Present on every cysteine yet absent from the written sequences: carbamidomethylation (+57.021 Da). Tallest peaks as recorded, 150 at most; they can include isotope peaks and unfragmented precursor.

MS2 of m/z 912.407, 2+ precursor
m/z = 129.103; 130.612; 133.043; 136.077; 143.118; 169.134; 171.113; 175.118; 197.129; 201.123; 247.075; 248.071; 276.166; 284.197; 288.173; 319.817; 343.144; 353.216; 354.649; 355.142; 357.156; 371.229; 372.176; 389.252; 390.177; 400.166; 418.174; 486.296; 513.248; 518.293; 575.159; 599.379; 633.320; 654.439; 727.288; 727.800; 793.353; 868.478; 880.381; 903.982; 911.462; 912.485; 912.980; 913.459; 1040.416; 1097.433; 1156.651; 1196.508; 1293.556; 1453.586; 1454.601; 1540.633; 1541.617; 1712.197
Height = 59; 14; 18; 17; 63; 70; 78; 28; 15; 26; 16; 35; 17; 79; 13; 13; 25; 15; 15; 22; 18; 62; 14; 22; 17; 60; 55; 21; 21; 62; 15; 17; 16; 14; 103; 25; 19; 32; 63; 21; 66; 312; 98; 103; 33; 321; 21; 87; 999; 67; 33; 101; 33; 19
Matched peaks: imm. C(cam) at 133.043, a2 at 143.118, internal PV-CO at 169.134, b2 at 171.113, y1 at 175.118, internal PV at 197.129, internal IS at 201.123, internal SC at 248.071, y2 at 276.166, b3 at 284.197, b4-H2O at 353.216, internal CPV at 357.156, b4 at 371.229, y3 at 389.252, b5-H2O at 513.248, y4 at 518.293, y5 at 633.320, y12 2+ at 727.288, y6 at 793.353, y7 at 880.381, y8 at 1040.416, y9 at 1097.433, y10 at 1196.508, y11 at 1293.556, y12 at 1453.586, y12 isotope at 1454.601, y13 at 1540.633
Shortlist: {"GIISCPVGCSCDELTR": 0.99}
Modifications: only the fixed ones | Formula: C72H122N22O27S3 | Calculated monoisotopic mass: 1822.8012 Da | Intensity explained: 68% | Protein match: Beta-hexosaminidase (NEMVEDRAFT_v1g248668, A7T3N0) | Residues: 503-518 | Species: Nematostella vectensis | Order taken from the database: G1-I2

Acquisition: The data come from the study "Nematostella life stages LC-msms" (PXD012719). The analysed material came from Nematostella vectensis. Peptides were produced with trypsin as the protease. The mass spectrometer was Q Exactive. Fragment m/z values are singly charged equivalents where a charge could be assigned, and as recorded otherwise.